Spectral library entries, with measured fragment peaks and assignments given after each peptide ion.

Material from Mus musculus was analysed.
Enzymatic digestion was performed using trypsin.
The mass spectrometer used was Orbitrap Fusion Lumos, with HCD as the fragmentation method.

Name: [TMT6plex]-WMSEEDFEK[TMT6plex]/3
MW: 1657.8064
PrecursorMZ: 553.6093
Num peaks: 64
120.081 71 imm F
158.118 17
173.150 3
176.160 2
178.201 6
186.112 2
187.144 2
189.087 3 int SE-CO
199.071 6 int SE-H2O
217.082 5 int SE
227.066 6 int ED-H2O
230.170 42 intact tag
235.108 14
236.149 6
241.082 5
241.155 2
244.158 4 y2-H2O++
245.077 3 int ED
248.181 2
249.123 5 int FE-CO
259.165 2
269.150 12
277.118 2 int FE
287.160 9
313.244 2
326.698 2 y3++
328.114 2
328.130 2
356.109 3
359.249 2 y1-NH3+
375.273 3
376.276 100 y1+
382.234 3
388.255 9 a1+
416.250 32 b1+
459.292 4
487.308 20 y2-H2O+
491.303 8
504.316 2
505.318 84 y2+
519.295 8 a2+
547.290 41 b2+
588.319 3
605.346 15
606.327 5 a3+
616.311 22 b3-H2O+
634.322 33 b3+
652.387 29 y3+
689.368 3
706.393 23
717.360 3
735.370 19 a4+
745.354 8 b4-H2O+
749.403 2 y4-H2O+
763.364 47 b4+
767.413 16 y4+
819.477 3
864.411 7 a5+
878.445 3 y5-H2O+
892.406 15 b5+
896.455 3 y5+
935.448 6
989.422 7 b6-H2O+
1007.433 71 b6+
Reliability: 99%

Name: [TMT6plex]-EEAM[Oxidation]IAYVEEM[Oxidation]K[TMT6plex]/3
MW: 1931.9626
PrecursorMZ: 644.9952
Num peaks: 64
136.076 37 imm Y
178.198 5
178.205 9
183.149 11
211.144 13
230.170 39 intact tag
235.144 7
239.114 9
273.213 6
282.181 17
301.130 10
301.207 21
353.668 21
360.218 7
362.699 7
372.167 5
373.724 6
376.276 33 y1+
410.210 5
433.297 11
436.276 13
459.313 17 y2-CH4SO+
464.271 65
479.206 5
488.256 10 b2+
523.311 11 y2+
549.360 14
554.309 7
559.293 46 b3+
577.355 100
582.303 6
588.356 21 y3-CH4SO+
589.254 12
642.330 16 b4-CH4SO+
652.354 8 y3+
660.392 11
665.340 9
678.402 7
699.387 7
706.328 81 b4+
717.398 30 y4-CH4SO+
724.390 18
729.413 6
745.324 28
755.414 9 b5-CH4SO+
781.396 12 y4+
791.418 5 a5+
793.413 5
811.372 6
816.466 13 y5-CH4SO+
819.412 21 b5+
826.450 14 b6-CH4SO+
860.351 12
890.449 30 b6+
957.404 85
979.529 9 y6-CH4SO+
980.532 10 y6-CH4SO+ isotope
1014.426 6
1044.531 5
1053.512 8 b7+
1054.515 10 b7+ isotope
1058.451 26
1132.583 9
1195.509 8
Reliability: 99%